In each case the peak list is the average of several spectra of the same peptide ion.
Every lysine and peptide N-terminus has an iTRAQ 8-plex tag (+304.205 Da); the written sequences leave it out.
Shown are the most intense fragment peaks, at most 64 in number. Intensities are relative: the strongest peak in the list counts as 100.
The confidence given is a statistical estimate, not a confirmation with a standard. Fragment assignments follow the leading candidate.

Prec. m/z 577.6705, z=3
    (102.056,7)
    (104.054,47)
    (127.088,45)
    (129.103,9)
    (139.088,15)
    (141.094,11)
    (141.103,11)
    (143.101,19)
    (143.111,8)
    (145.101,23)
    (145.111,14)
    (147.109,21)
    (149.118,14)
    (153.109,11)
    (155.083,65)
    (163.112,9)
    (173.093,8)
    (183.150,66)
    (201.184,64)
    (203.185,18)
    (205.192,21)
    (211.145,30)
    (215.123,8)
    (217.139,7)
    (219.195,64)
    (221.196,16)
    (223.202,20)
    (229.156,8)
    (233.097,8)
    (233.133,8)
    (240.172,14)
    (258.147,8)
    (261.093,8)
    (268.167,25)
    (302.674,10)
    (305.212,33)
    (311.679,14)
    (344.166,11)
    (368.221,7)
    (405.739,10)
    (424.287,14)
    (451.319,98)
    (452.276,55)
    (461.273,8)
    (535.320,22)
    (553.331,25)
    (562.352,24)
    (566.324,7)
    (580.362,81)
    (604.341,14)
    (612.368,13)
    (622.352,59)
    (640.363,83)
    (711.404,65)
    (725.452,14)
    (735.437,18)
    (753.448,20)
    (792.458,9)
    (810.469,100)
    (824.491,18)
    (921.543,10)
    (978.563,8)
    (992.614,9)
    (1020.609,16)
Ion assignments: 451.319: y1 +K, 580.362: y2 +E, 711.404: y3 +M, 824.491: y4 +L, 921.543: y5 +P, 461.273: y5(2+), 978.563: y6 +G, 553.331: b2 +FT, 640.363: b3 +S, 753.448: b4 +I, 810.469: b5 +G, 1020.609: b7 +PL, 562.352: y2-H2O, 535.320: b2-H2O, 622.352: b3-H2O, 735.437: b4-H2O, 792.458: b5-H2O, 424.287: a1, 612.368: a3, 725.452: a4, 992.614: a7, 127.088: internal-GP-CO, 155.083: internal-GP, 183.150: internal-PL-CO, 211.145: internal-PL, 233.097: internal-ME-CO, 258.147: internal-SIG, 261.093: internal-ME, 268.167: internal-IGP, 102.056: imm E, 104.054: imm M, 305.212: tag ion
Sequence: FTSIGPLMEK [0.99]
Modifications: only the fixed ones; Elemental formula: C65[13C]14H131N17[15N]2O21S; Share of listed intensity explained: 66%; Organism: Escherichia coli; Residues the ladder does not order: F1-T2

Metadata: The sample analysed here came from Escherichia coli. Frag. method: HCD.